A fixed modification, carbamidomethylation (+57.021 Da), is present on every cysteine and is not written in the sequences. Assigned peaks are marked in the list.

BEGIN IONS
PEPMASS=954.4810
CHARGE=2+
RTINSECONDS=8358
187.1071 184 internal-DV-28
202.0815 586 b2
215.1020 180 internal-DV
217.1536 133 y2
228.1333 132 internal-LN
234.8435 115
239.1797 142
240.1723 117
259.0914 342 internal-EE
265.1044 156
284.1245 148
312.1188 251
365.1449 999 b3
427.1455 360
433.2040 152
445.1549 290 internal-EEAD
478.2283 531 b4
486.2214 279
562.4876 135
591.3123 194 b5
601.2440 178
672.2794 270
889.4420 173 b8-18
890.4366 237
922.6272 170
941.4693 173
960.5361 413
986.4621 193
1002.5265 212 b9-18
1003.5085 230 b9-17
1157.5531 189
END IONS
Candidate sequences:
1. SNYLLNTTIAGVEEADVV (0.90)
Modifications: none
Calculated monoisotopic mass: 1906.9524 Da
Precursor mass error: -2.6 ppm
Share of listed intensity explained: 53%
Bond coverage: 5 of 17
Source protein: NADH-ubiquinone oxidoreductase 75 kDa subunit, mitochondrial (NDUFS1, P28331)
Protein positions: 383-400
Organism: Homo sapiens

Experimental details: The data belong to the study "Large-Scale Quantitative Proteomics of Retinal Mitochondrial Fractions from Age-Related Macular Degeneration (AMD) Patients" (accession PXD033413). Organism of origin: Homo sapiens. Sample conditions: material: retinal pigment epithelium, organelle-enriched fraction; clinical group: early AMD (Minnesota Grading System stage 2). The protease used was trypsin. Mass spectrometer: Orbitrap Fusion Lumos.